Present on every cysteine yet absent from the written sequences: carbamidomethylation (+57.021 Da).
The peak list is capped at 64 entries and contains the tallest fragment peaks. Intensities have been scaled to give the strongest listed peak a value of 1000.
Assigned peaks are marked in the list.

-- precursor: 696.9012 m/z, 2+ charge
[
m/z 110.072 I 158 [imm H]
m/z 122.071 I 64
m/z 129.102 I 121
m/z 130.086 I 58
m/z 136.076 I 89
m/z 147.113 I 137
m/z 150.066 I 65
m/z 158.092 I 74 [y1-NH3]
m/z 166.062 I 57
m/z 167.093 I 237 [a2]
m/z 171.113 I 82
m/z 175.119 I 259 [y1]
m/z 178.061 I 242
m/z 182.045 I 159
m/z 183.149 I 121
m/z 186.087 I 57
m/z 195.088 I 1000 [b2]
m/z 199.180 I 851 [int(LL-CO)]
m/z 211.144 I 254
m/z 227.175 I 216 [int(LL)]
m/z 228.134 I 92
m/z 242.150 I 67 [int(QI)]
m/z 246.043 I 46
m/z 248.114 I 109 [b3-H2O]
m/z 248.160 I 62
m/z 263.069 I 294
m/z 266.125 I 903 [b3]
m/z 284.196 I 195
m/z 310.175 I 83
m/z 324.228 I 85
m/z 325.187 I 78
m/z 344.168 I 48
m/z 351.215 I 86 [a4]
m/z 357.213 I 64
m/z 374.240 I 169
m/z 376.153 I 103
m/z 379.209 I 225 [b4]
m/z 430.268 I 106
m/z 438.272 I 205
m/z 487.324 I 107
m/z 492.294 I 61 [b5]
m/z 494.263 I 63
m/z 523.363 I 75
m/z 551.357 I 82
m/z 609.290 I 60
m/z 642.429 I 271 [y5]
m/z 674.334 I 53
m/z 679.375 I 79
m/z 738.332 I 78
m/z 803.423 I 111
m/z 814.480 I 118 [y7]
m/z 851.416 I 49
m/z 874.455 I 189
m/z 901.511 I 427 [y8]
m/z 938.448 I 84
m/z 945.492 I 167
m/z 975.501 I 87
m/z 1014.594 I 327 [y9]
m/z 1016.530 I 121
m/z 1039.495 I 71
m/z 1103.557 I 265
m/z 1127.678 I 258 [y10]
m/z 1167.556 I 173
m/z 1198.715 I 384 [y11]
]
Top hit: GHALLSGDQILIR (99%)
PTMs: none | Molecular formula: C61H105N19O18 | Calculated mass: 1391.7885 Da | Precursor mass error: -0.5 ppm | Intensity explained: 54% | Cleavages seen: 7 of 12 | Measured neutral mass: 1391.788 Da

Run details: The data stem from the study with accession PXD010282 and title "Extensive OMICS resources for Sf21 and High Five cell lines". The study's record names Spodoptera frugiperda and Trichoplusia ni. Recorded for this sample: strain: Sf21; material: cells; extract: tryptic peptides, high pH reversed-phase prefractionated; method: MaxQuant Andromeda peak list, HCD FTMS. For digestion, trypsin was used. Where isotope peaks gave a fragment's charge, it was converted to its singly charged m/z.